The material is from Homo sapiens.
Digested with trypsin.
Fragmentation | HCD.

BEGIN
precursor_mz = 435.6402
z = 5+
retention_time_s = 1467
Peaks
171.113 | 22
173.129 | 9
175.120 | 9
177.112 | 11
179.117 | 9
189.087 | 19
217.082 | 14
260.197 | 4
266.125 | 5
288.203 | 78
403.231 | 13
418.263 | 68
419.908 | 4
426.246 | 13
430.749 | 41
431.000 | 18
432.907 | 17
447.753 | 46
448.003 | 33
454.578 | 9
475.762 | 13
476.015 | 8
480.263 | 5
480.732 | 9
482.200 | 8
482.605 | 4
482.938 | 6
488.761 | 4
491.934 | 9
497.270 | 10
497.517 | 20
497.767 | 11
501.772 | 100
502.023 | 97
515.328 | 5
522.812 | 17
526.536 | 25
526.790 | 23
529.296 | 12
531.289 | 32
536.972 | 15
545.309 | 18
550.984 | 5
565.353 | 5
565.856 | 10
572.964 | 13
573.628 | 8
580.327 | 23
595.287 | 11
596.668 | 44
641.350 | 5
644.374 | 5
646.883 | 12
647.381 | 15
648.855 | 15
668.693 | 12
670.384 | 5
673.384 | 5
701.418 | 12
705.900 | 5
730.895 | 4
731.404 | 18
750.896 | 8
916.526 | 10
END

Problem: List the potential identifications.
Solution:
- AVSEHQLLHDKGKSIQDLR | confident, 99%

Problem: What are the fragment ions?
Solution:
171.113,b2
175.120,y1
288.203,y2
403.231,y3
432.907,y11(3+)
482.200,SEHQ internal
522.812,y9(2+)
531.289,y4
550.984,y14(3+)
580.327,y10(2+)
596.668,y15(3+)
644.374,y5
648.855,y11(2+)
668.693,y17(3+)
731.404,y6
916.526,y8

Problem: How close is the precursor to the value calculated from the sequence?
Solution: m/z calculated: 435.6393. Resulting error: +2.0 ppm.

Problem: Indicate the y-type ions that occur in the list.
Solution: y1, y2, y3, y4, y5, y6, y8, y9, y10, y11, y14, y15 and y17.

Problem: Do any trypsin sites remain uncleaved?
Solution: Missed cleavages: 2; C-terminal to K11 and K13.

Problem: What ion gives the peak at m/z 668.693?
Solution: For m/z 668.693, the assignment is y17(3+): the last 17 residues (SEHQLLHDKGKSIQDLR), charge 3+.